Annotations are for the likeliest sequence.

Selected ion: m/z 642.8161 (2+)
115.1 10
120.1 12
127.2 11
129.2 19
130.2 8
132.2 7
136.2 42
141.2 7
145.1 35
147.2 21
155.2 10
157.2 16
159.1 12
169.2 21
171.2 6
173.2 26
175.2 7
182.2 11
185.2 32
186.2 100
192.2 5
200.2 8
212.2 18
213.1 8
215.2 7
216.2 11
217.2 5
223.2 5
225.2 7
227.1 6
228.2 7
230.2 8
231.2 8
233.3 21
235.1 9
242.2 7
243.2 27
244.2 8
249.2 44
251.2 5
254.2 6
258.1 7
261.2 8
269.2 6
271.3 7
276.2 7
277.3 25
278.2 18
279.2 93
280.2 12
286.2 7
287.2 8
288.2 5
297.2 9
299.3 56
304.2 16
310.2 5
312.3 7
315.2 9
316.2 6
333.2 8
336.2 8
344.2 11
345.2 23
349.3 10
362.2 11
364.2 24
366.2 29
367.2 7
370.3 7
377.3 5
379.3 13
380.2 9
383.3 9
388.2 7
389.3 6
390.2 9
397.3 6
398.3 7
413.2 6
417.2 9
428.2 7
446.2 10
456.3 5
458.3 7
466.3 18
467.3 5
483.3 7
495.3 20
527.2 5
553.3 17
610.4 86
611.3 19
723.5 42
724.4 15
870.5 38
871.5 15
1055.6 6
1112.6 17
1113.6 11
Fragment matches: y1 +K (147.2), y2 +M (278.2), y3 +T (379.3), y4 +S (466.3), y5 +S (553.3), y6 +G (610.4), y7 +I (723.5), y8 +F (870.5), y10 +GQ (1055.6), y11 +G (1112.6), b2 +AT (173.2), b3 +G (230.2), b4 +G (287.2), y1-H2O (129.2), y2-NH3 (261.2), b2-H2O (155.2), b3-H2O (212.2), b4-H2O (269.2), b5-H2O (397.3), b5-NH3 (398.3), a2 (145.1), y3-NH3 or y7++ (362.2), F immonium (120.1), y4 isotope (467.3), y6 isotope (611.3), y7 isotope (724.4), y8 isotope (871.5), y11 isotope (1113.6)
Ranked matches:
* ATGGQFIGSSTMK [very strong, 99%]
Protein: Proteasome subunit beta (411206, A0A7M7R870)
Neutral mass: 1283.618 Da

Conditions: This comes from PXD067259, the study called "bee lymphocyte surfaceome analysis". The sample was prepared from Apis mellifera. Sample details: material: hemocytes; extract: cell-surface tryptic shaving peptides. Peptides were generated by digestion with trypsin. The peptide ions were fragmented by HCD; the mass spectrometer was Orbitrap Exploris 240. Fragment m/z values are accurate only to about 0.5.